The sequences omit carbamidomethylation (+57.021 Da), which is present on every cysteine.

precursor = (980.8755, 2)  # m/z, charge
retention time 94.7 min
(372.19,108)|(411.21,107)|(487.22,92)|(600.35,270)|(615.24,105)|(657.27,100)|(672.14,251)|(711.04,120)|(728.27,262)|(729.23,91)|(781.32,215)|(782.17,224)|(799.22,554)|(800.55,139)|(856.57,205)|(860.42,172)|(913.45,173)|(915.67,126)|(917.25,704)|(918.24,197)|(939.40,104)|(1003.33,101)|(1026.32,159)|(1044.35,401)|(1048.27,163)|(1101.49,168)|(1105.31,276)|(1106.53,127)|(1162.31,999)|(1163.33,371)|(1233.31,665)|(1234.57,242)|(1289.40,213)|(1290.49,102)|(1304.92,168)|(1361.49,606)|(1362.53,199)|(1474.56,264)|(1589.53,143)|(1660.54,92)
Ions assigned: 372.19 b4, 411.21 y4, 487.22 b5, 600.35 b6, 615.24 y6, 657.27 b7, 672.14 y7, 728.27 b8, 729.23 b8 isotope, 781.32 b9-H2O, 782.17 b9-NH3, 799.22 b9, 856.57 b10, 860.42 y9, 913.45 b11, 917.25 y10, 918.24 y10 isotope, 1026.32 b12-H2O, 1044.35 b12, 1048.27 y11, 1101.49 b13, 1105.31 y12, 1162.31 y13, 1163.33 y13 isotope, 1233.31 y14, 1289.40 b15, 1290.49 b15 isotope, 1361.49 y16, 1362.53 y16 isotope, 1474.56 y17, 1589.53 y18, 1660.54 y19
Sequences that fit:
- NDAADLGAAGGMGGMGGM[+15.9949]GGM[+15.9949]M | 0.70
- NDAADLGAAGGMGGMGGM[+15.9949]GGMM[+15.9949] | 0.20
Source protein: Chaperonin GroEL (groEL, P0A6F7); Protein positions: 527-548; Organism: Escherichia coli

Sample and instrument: Species of origin: Escherichia coli. Experimental condition: material: cells. The proteins were cleaved with trypsin. These are CID spectra acquired on LTQ Orbitrap Elite. The fragment scans are low resolution (about ±0.5 m/z).